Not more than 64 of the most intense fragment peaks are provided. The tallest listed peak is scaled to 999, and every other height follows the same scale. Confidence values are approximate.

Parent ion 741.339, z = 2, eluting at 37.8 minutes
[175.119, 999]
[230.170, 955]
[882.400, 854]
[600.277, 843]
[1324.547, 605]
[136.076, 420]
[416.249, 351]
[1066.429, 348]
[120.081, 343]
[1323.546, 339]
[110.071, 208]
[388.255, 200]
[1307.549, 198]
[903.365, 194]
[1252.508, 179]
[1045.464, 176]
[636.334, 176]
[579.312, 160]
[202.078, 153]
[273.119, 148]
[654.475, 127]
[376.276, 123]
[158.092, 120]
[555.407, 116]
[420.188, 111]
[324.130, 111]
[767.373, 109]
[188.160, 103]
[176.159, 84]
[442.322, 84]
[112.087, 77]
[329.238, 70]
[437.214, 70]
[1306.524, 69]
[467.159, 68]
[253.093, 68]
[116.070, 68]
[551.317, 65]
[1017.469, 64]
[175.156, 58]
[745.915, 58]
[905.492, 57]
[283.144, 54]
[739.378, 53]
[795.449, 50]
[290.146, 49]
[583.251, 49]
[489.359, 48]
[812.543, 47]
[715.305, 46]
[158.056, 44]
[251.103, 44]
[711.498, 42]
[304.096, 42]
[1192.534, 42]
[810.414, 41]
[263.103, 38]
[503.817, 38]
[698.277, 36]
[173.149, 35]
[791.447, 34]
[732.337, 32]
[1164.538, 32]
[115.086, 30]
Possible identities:
  [+229.1629]-WYGMDYFDR: very strong, 99%
PTMs: a TMT 6/10/11-plex tag on the N-terminus
Share of listed intensity explained: 70%
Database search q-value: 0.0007
Neutral mass: 1480.663 Da
Order not shown by the fragments: none
Ion assignments: immonium R-NH3 (112.087) | immonium F (120.081) | immonium Y (136.076) | y1-NH3 (158.092) | y1 (175.119) | cleaved tag (230.170) | internal-FD (263.103) | y2-NH3 (273.119) | y2 (290.146) | internal-GMD (304.096) | a1 (388.255) | b1 (416.249) | y3-NH3 (420.188) | y3 (437.214) | internal-YGMD (467.159) | a2 (551.317) | b2 (579.312) | y4-NH3 (583.251) | y4 (600.277) | b3 (636.334) | y5-NH3 (698.277) | y5 (715.305) | precursor-H2O++ (732.337) | a4 (739.378) | b4 (767.373) | b5 (882.400) | y7 (903.365) | a6 (1017.469) | b6 (1045.464) | y8 (1066.429) | a7 (1164.538) | b7 (1192.534) | b8 (1307.549)

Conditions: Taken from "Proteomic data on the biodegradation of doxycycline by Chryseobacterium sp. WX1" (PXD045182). Species: Chryseobacterium sp. P567. Conditions of this sample: strain: WX1; material: cells; time: 24 h; medium: doxycycline degradation medium. The protease used was trypsin. For these measurements the instrument was Orbitrap Exploris 480 and fragmentation was done by HCD.